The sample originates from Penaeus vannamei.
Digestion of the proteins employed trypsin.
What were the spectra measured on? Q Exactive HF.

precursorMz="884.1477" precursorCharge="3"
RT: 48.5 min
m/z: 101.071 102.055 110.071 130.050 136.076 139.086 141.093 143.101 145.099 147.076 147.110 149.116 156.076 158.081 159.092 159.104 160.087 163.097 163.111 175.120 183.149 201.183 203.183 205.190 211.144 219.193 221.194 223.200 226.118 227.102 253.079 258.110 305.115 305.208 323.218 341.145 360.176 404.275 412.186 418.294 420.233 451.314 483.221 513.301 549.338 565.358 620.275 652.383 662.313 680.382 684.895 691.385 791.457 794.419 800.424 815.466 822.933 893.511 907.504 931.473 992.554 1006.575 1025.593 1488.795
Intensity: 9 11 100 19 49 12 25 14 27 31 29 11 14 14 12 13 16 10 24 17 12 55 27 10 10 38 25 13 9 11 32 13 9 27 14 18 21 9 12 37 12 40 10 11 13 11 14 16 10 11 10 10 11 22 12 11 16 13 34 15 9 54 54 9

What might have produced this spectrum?
(+304.21)-LMMNLVPQDAAHPLYSNK(+304.21) [0.99]

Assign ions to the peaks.
y1	451.314
y2	565.358
y3	652.383
y4	815.466
y6	1025.593
y6++	513.301
y12++	822.933
b1	418.294
b2	549.338
b3	680.382
b4	794.419
b5	907.504
b6	1006.575
b11	1488.795
int. DAA	258.110
int. PQD	341.145
int. PQDA	412.186
int. PQDAA	483.221
int. PQDAAH	620.275
immonium Q	101.071
immonium H	110.071
immonium Y	136.076